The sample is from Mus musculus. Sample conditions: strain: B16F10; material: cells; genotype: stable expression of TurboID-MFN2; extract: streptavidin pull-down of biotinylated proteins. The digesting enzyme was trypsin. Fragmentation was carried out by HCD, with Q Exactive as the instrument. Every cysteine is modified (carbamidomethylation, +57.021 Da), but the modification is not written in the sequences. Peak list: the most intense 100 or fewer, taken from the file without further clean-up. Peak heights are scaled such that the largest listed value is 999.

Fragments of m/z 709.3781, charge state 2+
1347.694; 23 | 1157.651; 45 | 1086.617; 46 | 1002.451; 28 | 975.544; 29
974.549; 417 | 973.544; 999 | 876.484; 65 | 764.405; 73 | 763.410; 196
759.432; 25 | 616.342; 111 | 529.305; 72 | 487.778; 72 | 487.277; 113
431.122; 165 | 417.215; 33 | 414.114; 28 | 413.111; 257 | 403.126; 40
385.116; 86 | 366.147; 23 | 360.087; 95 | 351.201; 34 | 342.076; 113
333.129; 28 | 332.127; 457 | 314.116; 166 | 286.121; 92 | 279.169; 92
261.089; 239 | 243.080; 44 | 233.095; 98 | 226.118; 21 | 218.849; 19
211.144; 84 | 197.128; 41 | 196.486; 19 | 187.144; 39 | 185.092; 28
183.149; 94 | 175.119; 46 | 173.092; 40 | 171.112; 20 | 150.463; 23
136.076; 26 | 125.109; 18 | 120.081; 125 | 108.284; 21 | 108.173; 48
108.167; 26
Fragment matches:
* 175.12 = y1 +R
* 529.31 = y5
* 616.34 = y6 +S
* 763.41 = y7 +F
* 876.48 = y8 +L
* 973.54 = y9 +P
* 487.28 = y9++
* 1086.62 = y10 +L
* 1157.65 = y11 +A
* 261.09 = b2 +EM
* 332.13 = b3 +A
* 243.08 = b2-H2O
* 314.12 = b3-H2O
* 233.10 = a2
* 171.11 = internal AV
* 183.15 = internal LP-CO
* 185.09 = internal SP
* 211.14 = internal LP
* 120.08 = imm(F)
* 333.13 = b3 isotope
* 487.78 = y9++ isotope
* 974.55 = y9 isotope
* 975.54 = y9 2nd isotope
Peptide candidates:
* EMALPLFSPSAVR (confidence 99%)
Formula: C64H104N16O18S
Theoretical neutral mass: 1416.7435 Da
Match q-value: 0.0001
Precursor neutral mass: 1416.742 Da